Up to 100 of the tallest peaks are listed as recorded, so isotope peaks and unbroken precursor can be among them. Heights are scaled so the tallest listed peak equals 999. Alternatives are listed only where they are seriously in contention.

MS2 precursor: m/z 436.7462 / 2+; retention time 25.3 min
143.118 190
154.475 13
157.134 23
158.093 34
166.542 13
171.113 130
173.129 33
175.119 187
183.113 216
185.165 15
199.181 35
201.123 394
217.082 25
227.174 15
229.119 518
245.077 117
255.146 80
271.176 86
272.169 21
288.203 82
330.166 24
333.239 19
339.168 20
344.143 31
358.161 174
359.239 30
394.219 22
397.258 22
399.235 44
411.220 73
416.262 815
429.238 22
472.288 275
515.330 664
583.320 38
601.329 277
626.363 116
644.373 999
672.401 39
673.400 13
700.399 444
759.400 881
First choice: LDEVGAIR (0.99)
Formula: C37H65N11O13
Error: +1.7 ppm
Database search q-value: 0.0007
Assigned peaks:
ion	m/z
y1-NH3+	158.093
y1+	175.119
a2+	201.123
int DE-CO	217.082
b2+	229.119
int DE	245.077
y2-NH3+	271.176
y2+	288.203
a3+	330.166
int DEV	344.143
b3+	358.161
y3+	359.239
y4-NH3+	399.235
y4+	416.262
y5+	515.330
y6-H2O+	626.363
y6+	644.373
y7+	759.400

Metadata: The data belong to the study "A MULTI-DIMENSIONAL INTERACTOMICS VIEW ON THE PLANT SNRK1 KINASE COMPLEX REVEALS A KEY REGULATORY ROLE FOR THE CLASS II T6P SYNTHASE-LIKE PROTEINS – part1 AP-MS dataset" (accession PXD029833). The sample analysed here came from Arabidopsis thaliana. The proteins had been digested by trypsin.